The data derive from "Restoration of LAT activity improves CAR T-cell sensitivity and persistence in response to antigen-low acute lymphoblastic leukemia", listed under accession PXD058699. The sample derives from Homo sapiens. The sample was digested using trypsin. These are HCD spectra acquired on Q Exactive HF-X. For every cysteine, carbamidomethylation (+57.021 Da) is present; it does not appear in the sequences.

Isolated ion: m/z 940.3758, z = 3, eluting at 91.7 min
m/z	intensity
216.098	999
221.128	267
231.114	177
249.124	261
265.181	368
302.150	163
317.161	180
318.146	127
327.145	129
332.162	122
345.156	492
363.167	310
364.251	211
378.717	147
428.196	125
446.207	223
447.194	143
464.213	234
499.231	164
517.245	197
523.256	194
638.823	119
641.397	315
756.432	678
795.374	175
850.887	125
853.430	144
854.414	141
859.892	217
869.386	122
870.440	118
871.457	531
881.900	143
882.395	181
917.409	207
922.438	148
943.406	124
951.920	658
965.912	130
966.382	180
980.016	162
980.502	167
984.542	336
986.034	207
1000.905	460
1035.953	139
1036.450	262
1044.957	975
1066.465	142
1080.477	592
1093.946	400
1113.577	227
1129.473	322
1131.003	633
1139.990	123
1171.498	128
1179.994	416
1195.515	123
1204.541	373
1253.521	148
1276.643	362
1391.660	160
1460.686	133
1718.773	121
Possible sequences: {"NTFTAWS(ph)DEES(ph)DYEIDDR(+6)DVNK(+4)": "firm, 99%"}
Monoisotopic mass: 2818.0929 Da
Mass error: +4.5 ppm
Share of listed intensity explained: 58%
Bonds covered: 13 of 21
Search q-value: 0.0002
Source protein: La-related protein 1 (LARP1, Q6PKG0)
Protein positions: 621-642
Protein's organism: Homo sapiens
Precursor neutral mass: 2818.106 Da
Residues the ladder does not order: N1-T2, A5-S7, D8-S11, R18-D19, N21-K22
Interpreted peaks:
b2	216.10
y6	756.43
y7	871.46
b3-H2O	345.16
y16-H3PO4++	1000.91
y19-H3PO4++	1179.99
y17-H3PO4++	1093.95
y2	265.18
y10	1276.64
y8	984.54
y18-H3PO4++	1129.47
y5	641.40
b3	363.17
internal TF-CO	221.13
internal TF	249.12
b4	464.21
y9	1113.58
b4-H2O	446.21
y14-H3PO4++	859.89
y3	364.25
y15-H3PO4++	917.41
b5-H2O	517.25
y15++	966.38
internal TF-H2O	231.11
y13-H3PO4++	795.37
y11	1391.66
y20-H3PO4++	1253.52
y6++	378.72
y7-H2O	853.43
b4-NH3	447.19
y7-NH3	854.41
y12-H3PO4	1460.69
y14-H3PO4	1718.77
y10++	638.82